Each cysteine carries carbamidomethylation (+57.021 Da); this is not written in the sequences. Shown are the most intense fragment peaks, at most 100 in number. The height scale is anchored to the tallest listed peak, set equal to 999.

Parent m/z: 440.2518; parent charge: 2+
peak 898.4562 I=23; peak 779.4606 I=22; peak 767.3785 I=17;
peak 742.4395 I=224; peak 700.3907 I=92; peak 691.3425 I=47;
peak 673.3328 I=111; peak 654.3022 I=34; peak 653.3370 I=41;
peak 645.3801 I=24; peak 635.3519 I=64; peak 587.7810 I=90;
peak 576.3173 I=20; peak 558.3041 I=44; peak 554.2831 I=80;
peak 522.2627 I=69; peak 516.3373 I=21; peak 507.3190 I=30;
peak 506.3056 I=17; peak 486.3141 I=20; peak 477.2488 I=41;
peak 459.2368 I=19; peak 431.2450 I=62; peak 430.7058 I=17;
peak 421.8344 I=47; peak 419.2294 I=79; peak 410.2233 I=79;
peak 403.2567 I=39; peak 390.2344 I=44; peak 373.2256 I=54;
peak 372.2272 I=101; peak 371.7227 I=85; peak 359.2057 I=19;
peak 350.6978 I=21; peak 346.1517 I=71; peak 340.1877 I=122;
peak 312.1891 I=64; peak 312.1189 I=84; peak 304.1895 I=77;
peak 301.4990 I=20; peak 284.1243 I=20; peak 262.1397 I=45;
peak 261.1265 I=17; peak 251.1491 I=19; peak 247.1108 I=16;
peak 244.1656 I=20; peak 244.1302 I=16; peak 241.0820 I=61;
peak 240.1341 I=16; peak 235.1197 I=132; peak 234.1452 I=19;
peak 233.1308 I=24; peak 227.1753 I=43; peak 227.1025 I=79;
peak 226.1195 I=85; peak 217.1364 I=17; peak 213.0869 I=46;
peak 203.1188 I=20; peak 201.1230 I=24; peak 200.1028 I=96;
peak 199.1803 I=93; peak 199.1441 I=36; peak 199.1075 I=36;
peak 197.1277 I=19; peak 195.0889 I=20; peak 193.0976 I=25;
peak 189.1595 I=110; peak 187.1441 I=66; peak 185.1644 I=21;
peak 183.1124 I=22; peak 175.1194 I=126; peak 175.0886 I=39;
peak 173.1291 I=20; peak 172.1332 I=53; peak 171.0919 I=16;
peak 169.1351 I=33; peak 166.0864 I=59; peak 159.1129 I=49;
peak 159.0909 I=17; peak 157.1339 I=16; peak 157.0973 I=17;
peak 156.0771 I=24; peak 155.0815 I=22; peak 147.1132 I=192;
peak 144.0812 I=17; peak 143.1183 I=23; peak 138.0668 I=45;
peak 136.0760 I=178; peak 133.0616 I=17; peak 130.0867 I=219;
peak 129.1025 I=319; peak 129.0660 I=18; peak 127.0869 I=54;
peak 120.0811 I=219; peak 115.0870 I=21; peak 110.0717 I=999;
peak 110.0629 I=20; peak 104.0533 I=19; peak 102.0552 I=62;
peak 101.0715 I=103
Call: HPEIVIAT [98%]
Calculated monoisotopic mass: 878.4862 Da
Precursor error: +3.3 ppm
Explained intensity: 31%
Cleavages seen: 5 of 7
Assigned peaks: 102.06: y1-18, 110.07: immonium H, 235.12: b2, 304.19: y3, 340.19: int(PEI), 346.15: b3-18, 371.72: b7-18^2+, 403.26: y4, 431.25: precursor-18^2+, 459.24: b4-18, 477.25: b4, 516.34: y5, 558.30: b5-18, 576.32: b5, 645.38: y6, 742.44: y7

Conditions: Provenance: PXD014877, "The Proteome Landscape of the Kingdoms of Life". Experimental condition: organism: Gallus gallus; fraction: high-pH fraction 7. The digesting enzyme was trypsin. The measurements used Q Exactive as the mass spectrometer and HCD for fragmentation.